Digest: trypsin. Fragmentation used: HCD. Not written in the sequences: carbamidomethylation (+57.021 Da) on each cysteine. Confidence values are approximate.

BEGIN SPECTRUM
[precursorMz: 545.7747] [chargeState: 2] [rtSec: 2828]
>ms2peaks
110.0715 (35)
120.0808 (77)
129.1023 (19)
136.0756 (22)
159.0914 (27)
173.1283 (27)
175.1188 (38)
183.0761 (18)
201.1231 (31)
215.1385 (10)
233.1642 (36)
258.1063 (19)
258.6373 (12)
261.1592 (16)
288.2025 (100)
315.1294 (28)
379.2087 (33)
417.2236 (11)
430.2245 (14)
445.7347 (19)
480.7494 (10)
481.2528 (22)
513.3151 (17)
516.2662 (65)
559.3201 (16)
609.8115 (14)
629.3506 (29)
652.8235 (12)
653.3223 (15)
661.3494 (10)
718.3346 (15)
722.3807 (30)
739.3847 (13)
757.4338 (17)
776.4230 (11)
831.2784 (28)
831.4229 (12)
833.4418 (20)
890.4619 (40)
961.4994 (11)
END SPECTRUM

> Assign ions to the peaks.
110.0715 (Imm-H); 120.0808 (Imm-F); 175.1188 (y(1)); 183.0761 (b(2)-H2O); 233.1642 (internal FI-CO); 258.1063 (b(3)); 261.1592 (internal FI); 315.1294 (b(4)); 379.2087 (y(3)); 417.2236 (y(7)^2); 445.7347 (y(8)^2); 481.2528 (y(9)^2); 516.2662 (y(4)); 629.3506 (y(5)); 776.4230 (y(6)); 833.4418 (y(7)); 890.4619 (y(8)); 961.4994 (y(9))

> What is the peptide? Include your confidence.
(ac)-SAGGFIHGFR
Confidence: very high, 99%

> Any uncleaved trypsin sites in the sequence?
Count: 0.

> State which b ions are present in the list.
b3 and b4.

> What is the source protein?
FAD-dependent oxidoreductase domain-containing protein 2 (FOXRED2, Q8IWF2), residues 394 to 403.

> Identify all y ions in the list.
y1, y3, y4, y5, y6, y7, y8 and y9.